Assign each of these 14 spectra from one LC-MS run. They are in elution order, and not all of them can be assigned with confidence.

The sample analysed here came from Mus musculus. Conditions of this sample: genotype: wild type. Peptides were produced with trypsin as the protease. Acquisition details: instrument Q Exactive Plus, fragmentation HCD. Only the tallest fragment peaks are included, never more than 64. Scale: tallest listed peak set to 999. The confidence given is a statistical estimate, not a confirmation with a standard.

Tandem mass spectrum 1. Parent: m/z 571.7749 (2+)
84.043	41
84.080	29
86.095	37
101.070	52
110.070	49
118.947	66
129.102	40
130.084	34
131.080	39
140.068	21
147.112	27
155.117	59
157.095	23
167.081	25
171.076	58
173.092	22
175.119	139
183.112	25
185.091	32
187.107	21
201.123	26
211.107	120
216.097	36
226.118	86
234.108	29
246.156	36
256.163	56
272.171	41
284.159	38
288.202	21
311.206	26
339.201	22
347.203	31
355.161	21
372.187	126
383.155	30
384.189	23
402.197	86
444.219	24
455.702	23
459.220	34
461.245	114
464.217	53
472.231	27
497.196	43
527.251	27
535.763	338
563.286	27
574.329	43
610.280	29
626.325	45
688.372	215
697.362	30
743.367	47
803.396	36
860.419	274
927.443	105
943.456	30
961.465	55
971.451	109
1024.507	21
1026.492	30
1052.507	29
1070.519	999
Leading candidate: (+57.02)-ASPSPSPSEAR
ID confidence: tentative, 40%
Other contenders: something unlisted (tentative, 60%)
Ions assigned: imm. E-H2O = 84.043, a1 = 101.070, y1 = 175.119, b2 = 216.097, y2 = 246.156, y7 2+ = 372.187, y4-H2O = 444.219, y7 = 743.367, y9 = 927.443

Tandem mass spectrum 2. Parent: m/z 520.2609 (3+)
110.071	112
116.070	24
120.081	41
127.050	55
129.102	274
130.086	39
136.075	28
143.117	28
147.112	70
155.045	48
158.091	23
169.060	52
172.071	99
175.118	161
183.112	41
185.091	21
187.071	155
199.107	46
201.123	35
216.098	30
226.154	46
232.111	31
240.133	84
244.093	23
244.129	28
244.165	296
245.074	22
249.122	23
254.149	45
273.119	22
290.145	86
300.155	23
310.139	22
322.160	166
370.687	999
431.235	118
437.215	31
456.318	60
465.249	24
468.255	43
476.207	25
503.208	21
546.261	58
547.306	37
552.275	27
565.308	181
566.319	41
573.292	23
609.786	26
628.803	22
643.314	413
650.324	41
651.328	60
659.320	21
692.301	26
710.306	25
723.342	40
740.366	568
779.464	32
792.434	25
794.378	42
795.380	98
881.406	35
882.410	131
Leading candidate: GNIETN(+0.98)HNLPPSHK
ID confidence: fair, 75%
Other contenders: GNIETNHNLPPSHK with an M+1 precursor (speculative, 5%); something unlisted (speculative, 20%)
Ions assigned for the leading candidate: imm. H = 110.071, y1-H2O = 129.102, y1-NH3 = 130.086, y1 = 147.112, b2-NH3 = 155.045, b2 = 172.071, y8 2+ = 465.249, y4 = 468.255, b10 2+ = 546.261, y5 = 565.308, y10 2+ = 573.292, y11-H2O 2+ = 628.803, y7 = 792.434

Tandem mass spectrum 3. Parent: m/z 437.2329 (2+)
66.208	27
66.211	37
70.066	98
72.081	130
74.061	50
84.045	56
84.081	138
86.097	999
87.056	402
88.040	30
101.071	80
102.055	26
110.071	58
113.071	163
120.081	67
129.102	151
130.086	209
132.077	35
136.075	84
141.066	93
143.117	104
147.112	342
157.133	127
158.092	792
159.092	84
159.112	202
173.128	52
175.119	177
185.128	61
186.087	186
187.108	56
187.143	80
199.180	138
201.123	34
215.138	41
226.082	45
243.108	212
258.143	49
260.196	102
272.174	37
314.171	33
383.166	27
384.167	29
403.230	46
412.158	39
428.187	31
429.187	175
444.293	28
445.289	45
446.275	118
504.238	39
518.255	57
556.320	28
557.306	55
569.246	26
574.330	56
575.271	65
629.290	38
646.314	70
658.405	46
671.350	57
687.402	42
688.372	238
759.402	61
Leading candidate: (+57.02)-GANQWIK
ID confidence: good, 85%
Other contenders: something unlisted (speculative, 15%)
Source protein: Pyruvate dehydrogenase E1 component subunit alpha, somatic form, mitochondrial (Pdha1, P35486)
Organism: Mus musculus
Ions assigned: imm. Q-NH3 = 84.045, imm. K-NH3 = 84.081, imm. L/I = 86.097, a1 = 87.056, imm. Q = 101.071, y1-H2O = 129.102, y1-NH3 = 130.086, y1 = 147.112, a2 = 158.092, imm. W = 159.092, b2 = 186.087, int(NQ) = 243.108, y2 = 260.196, b4 = 428.187, int(NQW) = 429.187, y3 = 446.275, y4-H2O = 556.320, y4-NH3 = 557.306, y4 = 574.330, y5-NH3 = 671.350, y5 = 688.372, y6 = 759.402

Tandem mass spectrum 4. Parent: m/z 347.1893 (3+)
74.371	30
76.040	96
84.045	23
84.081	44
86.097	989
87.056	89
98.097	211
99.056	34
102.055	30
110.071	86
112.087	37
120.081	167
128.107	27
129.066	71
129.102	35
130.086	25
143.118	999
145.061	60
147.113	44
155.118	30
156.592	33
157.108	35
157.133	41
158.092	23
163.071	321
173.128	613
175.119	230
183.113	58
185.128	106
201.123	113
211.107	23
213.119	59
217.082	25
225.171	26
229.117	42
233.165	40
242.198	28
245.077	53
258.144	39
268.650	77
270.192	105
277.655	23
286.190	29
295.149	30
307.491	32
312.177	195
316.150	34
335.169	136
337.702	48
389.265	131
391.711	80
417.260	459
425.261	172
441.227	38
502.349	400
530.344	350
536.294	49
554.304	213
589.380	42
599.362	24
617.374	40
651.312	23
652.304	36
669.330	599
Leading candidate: (+57.02)-LSLDELHR
ID confidence: fair, 65%
Other contenders: something unlisted (speculative, 35%)
Ions assigned: imm. E-H2O = 84.045, imm. L/I = 86.097, imm. E = 102.055, imm. H = 110.071, imm. R-NH3 = 112.087, a1 = 143.118, y2 2+ = 156.592, y1-H2O = 157.108, y1-NH3 = 158.092, int(SL-CO) = 173.128, y1 = 175.119, int(SL-H2O) = 183.113, int(SL) = 201.123, int(DE-CO) = 217.082, int(LD) = 229.117, int(DE) = 245.077, b2 = 258.144, y4-H2O 2+ = 268.650, y4 2+ = 277.655, y2-NH3 = 295.149, y2 = 312.177, int(SLD) = 316.150, y5 2+ = 335.169, y6 2+ = 391.711, y3 = 425.261, y4-H2O = 536.294, y4 = 554.304, y5-NH3 = 652.304, y5 = 669.330

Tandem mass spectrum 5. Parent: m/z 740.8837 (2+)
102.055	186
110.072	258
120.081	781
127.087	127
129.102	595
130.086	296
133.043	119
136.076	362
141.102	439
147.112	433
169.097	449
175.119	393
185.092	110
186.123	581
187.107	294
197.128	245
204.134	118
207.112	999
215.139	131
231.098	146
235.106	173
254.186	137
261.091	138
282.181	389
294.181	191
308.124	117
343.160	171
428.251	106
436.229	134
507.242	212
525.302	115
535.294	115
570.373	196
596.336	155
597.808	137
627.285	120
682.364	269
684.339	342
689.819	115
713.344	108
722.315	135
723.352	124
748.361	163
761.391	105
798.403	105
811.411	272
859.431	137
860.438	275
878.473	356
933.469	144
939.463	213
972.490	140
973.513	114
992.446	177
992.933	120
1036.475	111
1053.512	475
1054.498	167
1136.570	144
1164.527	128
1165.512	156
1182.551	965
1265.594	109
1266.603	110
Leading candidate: LK(+57.02)ENQEFVNFR
ID confidence: fair, 70%
Other contenders: (+57.02)-LKENQEFVNFR (speculative, 5%); something unlisted (speculative, 25%)
Ions assigned for the leading candidate: imm. E = 102.055, imm. F = 120.081, y1 = 175.119, b2-NH3 = 282.181, b3 = 428.251, y3 = 436.229, y4 = 535.294, y5 = 682.364, y10 2+ = 684.339, y6 = 811.411, y7 = 939.463, y8-NH3 = 1036.475, y8 = 1053.512, y9-H2O = 1164.527, y9-NH3 = 1165.512, y9 = 1182.551

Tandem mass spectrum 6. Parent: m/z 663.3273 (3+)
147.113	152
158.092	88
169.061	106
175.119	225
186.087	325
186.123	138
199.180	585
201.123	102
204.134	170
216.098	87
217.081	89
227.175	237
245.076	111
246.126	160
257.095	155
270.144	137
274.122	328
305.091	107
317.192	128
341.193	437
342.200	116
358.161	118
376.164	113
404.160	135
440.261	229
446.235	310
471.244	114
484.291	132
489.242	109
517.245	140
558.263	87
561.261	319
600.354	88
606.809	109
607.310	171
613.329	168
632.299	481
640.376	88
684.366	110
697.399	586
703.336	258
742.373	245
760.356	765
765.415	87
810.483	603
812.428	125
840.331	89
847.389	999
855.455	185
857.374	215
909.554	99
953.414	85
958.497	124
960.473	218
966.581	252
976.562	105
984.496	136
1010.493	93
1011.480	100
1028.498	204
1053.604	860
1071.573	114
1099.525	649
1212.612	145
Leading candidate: ANLEK(+57.02)AQSELSGAADEAAR
ID confidence: fair, 65%
Other contenders: ANLE(+57.02)KAQSELSGAADEAAR (speculative, 10%); something unlisted (speculative, 25%)
Ions assigned for the leading candidate: a2 = 158.092, b2-NH3 = 169.061, y1 = 175.119, b2 = 186.087, int(SGA) = 216.098, y3 = 317.192, y4 = 446.235, y5 = 561.261, b5 = 613.329, y6 = 632.299, b6 = 684.366, y7 = 703.336, y8 = 760.356, b7 = 812.428, y9 = 847.389, y10 = 960.473, b9-H2O = 1010.493, b9-NH3 = 1011.480, b9 = 1028.498

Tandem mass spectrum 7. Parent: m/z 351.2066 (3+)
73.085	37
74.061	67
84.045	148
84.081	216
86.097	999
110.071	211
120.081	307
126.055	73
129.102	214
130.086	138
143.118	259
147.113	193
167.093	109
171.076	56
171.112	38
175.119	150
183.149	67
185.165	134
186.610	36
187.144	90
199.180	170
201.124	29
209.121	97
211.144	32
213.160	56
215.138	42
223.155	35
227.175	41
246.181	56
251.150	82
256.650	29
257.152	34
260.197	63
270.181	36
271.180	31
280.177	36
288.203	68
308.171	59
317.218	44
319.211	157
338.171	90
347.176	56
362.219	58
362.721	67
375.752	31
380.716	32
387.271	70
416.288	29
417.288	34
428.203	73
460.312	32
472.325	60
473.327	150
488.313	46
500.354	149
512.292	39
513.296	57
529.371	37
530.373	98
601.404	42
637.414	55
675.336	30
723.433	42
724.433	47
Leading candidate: HLH(+57.02)FTLVK
ID confidence: speculative, 30%
Other contenders: H(+57.02)LHFTLVK (speculative, 25%); (+57.02)-HLHFTLVK (speculative, 15%); something unlisted (speculative, 30%)
Ions assigned for the leading candidate: y1 2+ = 74.061, imm. K-NH3 = 84.081, imm. L/I = 86.097, imm. H = 110.071, imm. F = 120.081, y1-H2O = 129.102, y1-NH3 = 130.086, y1 = 147.113, a2 = 223.155, y2 = 246.181, b2 = 251.150, b5-H2O 2+ = 338.171, b5 2+ = 347.176, y4 = 460.312, b5-H2O = 675.336

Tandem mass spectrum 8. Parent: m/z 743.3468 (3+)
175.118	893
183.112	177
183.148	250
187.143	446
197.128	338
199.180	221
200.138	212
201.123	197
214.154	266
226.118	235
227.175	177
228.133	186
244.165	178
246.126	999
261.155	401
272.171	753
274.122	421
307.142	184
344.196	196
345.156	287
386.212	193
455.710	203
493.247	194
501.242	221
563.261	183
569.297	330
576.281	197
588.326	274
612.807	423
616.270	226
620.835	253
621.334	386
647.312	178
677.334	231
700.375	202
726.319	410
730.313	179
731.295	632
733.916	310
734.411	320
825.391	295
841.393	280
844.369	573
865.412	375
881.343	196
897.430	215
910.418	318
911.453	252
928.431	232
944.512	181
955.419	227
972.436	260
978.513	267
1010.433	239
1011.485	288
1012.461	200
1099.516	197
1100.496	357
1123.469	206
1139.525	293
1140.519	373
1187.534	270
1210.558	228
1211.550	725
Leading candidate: NLHQSNFSLSGAQIDDN(+0.98)NPR
ID confidence: fair, 80%
Other contenders: NLHQSNFSLSGAQIDDNN(+0.98)PR (speculative, 20%)
Source protein: Dihydropyrimidinase-related protein 1 (Crmp1, P97427)
Organism: Mus musculus
Ions assigned for the leading candidate: y1 = 175.118, a2 = 200.138, b2 = 228.133, y2 = 272.171, y3 = 386.212, b8-H2O 2+ = 455.710, b4 = 493.247, y4 = 501.242, b5-NH3 = 563.261, y5 = 616.270, y6 = 731.295, b7 = 841.393, y7 = 844.369, b8-H2O = 910.418, b8 = 928.431, y8-NH3 = 955.419, y8 = 972.436, y10 = 1100.496, y11 = 1187.534

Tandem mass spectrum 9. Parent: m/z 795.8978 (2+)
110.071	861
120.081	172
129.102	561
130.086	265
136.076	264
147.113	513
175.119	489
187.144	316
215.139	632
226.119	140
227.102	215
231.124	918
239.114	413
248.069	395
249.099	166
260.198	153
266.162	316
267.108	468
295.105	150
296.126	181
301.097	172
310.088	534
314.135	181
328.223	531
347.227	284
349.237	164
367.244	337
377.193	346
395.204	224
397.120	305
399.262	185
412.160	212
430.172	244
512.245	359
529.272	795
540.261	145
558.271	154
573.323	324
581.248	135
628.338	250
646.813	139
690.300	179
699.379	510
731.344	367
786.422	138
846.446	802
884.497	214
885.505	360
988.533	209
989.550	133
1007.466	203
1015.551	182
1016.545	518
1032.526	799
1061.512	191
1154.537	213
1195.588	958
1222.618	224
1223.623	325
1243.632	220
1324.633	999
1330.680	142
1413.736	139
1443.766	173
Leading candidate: KHEYWFAVPQER with an M+1 precursor
ID confidence: firm, 99%
Source protein: Oxidation resistance protein 1 (Oxr1, Q4KMM3)
Organism: Mus musculus
Ions assigned: imm. H = 110.071, imm. F = 120.081, imm. Y = 136.076, y1 = 175.119, int(PQ) = 226.119, int(HE-CO) = 239.114, int(HE-H2O) = 249.099, b2 = 266.162, int(HE) = 267.108, b3-H2O = 377.193, b3 = 395.204, int(HEY-H2O) = 412.160, int(HEY) = 430.172, y4-NH3 = 512.245, y4 = 529.272, b4-H2O = 540.261, b4 = 558.271, y5 = 628.338, y6 = 699.379, y11 2+ = 731.344, y7 = 846.446, y8 = 1032.526, b8 = 1061.512, y9 = 1195.588, y10 = 1324.633

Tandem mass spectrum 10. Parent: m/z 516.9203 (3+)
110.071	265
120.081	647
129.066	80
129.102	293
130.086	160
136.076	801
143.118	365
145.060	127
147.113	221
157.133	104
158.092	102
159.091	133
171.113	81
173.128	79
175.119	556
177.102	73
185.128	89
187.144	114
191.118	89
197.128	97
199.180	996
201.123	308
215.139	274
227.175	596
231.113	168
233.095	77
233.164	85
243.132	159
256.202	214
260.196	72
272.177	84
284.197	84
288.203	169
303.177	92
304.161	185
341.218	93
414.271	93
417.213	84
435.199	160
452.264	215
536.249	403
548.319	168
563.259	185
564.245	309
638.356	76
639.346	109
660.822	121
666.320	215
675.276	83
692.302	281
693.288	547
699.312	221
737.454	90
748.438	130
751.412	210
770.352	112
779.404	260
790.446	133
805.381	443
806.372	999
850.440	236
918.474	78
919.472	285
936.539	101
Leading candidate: DIVH(+57.02)SGLAYTMER
ID confidence: fair, 65%
Other contenders: something unlisted (speculative, 35%)
Ions assigned: imm. H = 110.071, imm. Y = 136.076, y1-NH3 = 158.092, y1 = 175.119, a2 = 201.123, y2 = 304.161, y3 = 435.199, y4 = 536.249, y11 2+ = 660.822, b6 = 666.320, y5 = 699.312, a7 = 751.412, y6 = 770.352, b7 = 779.404, b8 = 850.440

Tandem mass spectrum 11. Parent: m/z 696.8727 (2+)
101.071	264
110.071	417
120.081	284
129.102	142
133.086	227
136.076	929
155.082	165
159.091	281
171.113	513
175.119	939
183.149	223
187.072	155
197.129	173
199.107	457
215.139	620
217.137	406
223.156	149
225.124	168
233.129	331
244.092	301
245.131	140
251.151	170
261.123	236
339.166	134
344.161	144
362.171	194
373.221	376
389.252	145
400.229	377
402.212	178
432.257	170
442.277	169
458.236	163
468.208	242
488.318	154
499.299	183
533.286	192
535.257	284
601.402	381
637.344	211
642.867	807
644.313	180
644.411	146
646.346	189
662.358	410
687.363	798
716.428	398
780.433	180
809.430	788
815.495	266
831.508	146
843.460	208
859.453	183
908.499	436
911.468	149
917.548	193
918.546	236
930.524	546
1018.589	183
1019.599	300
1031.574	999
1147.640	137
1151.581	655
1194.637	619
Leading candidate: TPYTDVN(+0.98)IVTIR
ID confidence: firm, 99%
Source protein: Isocitrate dehydrogenase [NAD] subunit alpha, mitochondrial (Idh3a, Q9D6R2)
Organism: Mus musculus
Ions assigned: imm. Y = 136.076, a2 = 171.113, y1 = 175.119, b2 = 199.107, b3-H2O = 344.161, b3 = 362.171, y3 = 389.252, y4 = 488.318, y5 = 601.402, y11-H2O 2+ = 637.344, y11 2+ = 646.346, y6 = 716.428, y7 = 815.495, y8 = 930.524, y9 = 1031.574, y10 = 1194.637

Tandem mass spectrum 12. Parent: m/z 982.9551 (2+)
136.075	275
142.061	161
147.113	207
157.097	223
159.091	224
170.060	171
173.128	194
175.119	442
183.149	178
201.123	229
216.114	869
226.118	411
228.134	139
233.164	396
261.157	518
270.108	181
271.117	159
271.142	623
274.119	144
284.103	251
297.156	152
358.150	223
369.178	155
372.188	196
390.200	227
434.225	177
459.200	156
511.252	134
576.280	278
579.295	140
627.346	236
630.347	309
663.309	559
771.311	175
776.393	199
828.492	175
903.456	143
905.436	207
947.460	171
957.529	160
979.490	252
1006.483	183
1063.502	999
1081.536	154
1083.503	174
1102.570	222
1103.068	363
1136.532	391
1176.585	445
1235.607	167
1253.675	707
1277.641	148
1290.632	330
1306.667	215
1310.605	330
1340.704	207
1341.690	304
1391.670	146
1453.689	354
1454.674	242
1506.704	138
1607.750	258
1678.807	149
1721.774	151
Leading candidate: (+57.02)-WNTDNTLGTEISWENK
ID confidence: good, 85%
Other contenders: something unlisted (speculative, 15%)
Source protein: Non-selective voltage-gated ion channel VDAC3 (Vdac3, Q60931)
Organism: Mus musculus
Ions assigned: y1 = 147.113, imm. W = 159.091, a1 = 216.114, y2 = 261.157, b2 = 358.150, y3-H2O = 372.188, y3 = 390.200, b3 = 459.200, y4 = 576.280, y5 = 663.309, b6-H2O = 771.311, y6 = 776.393, y7 = 905.436, y8 = 1006.483, y9 = 1063.502, y10 = 1176.585, y11 = 1277.641, y12 = 1391.670, y13 = 1506.704, y14 = 1607.750, y15 = 1721.774

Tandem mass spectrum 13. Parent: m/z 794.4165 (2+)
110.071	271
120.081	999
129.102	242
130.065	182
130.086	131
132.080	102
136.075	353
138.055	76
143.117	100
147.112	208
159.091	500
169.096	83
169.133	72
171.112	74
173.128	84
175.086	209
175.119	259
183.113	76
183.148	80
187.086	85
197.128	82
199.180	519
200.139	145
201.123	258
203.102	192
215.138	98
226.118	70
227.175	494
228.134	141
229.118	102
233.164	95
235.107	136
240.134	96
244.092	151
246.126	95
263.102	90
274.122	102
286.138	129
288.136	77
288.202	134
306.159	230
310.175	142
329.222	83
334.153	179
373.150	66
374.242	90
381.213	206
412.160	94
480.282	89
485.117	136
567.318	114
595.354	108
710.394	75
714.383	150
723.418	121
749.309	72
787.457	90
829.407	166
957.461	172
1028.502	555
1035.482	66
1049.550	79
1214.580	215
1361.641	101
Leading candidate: ILFWAQN(+0.98)FSVAYK
ID confidence: firm, 98%
Source protein: V-type proton ATPase subunit S1 (Atp6ap1, Q9R1Q9)
Organism: Mus musculus
Ions assigned: imm. F = 120.081, y1-H2O = 129.102, y1-NH3 = 130.086, imm. Y = 136.075, int(VA-CO) = 143.117, y1 = 147.112, imm. W = 159.091, int(VA) = 171.112, a2 = 199.180, b2 = 227.175, int(FS) = 235.107, int(QN(+0.98)) = 244.092, int(N(+0.98)F) = 263.102, int(FW-CO) = 306.159, y2 = 310.175, int(FW) = 334.153, b3 = 374.242, y3 = 381.213, y4 = 480.282, y6 = 714.383, y7 = 829.407, y8 = 957.461, y9 = 1028.502, y10 = 1214.580, y11 = 1361.641

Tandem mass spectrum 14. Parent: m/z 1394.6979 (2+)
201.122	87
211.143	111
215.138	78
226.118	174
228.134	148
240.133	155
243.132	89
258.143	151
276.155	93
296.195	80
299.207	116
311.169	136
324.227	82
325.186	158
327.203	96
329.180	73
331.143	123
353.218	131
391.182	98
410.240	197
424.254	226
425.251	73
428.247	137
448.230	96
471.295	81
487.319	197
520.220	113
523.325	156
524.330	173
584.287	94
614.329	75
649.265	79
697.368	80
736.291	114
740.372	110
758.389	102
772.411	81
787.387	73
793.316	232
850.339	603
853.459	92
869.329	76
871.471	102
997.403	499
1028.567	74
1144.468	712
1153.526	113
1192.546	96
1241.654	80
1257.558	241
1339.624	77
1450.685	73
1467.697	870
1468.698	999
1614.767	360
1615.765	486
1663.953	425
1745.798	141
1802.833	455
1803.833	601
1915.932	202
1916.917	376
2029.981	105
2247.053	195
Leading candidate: AVGVTIGC(+57.02)ILGMFPLIFFGGSEEDEK with an M+2 precursor
ID confidence: firm, 99%
Source protein: Transmembrane protein 65 (Tmem65, Q4VAE3)
Organism: Mus musculus
Ions assigned: int(VT) = 201.122, int(PL) = 211.143, int(TI) = 215.138, b3 = 228.134, y2-H2O = 258.143, y2 = 276.155, a4 = 299.207, int(PLI) = 324.227, b4 = 327.203, int(IGC(+57.02)) = 331.143, y3 = 391.182, b5-H2O = 410.240, b5 = 428.247, int(FPLI) = 471.295, y4 = 520.220, b6-H2O = 523.325, b6-H2O M+1 = 524.330, y5 = 649.265, y6 = 736.291, b8-H2O = 740.372, b8 = 758.389, y7 = 793.316, y8 = 850.339, b9-H2O = 853.459, b9 = 871.471, y9 = 997.403, y10 = 1144.468, y11 = 1257.558, y13-NH3 = 1450.685, y13 = 1467.697, y13 M+1 = 1468.698, y14 = 1614.767, y14 M+1 = 1615.765, y15 = 1745.798, y16 = 1802.833, y16 M+1 = 1803.833, y17 = 1915.932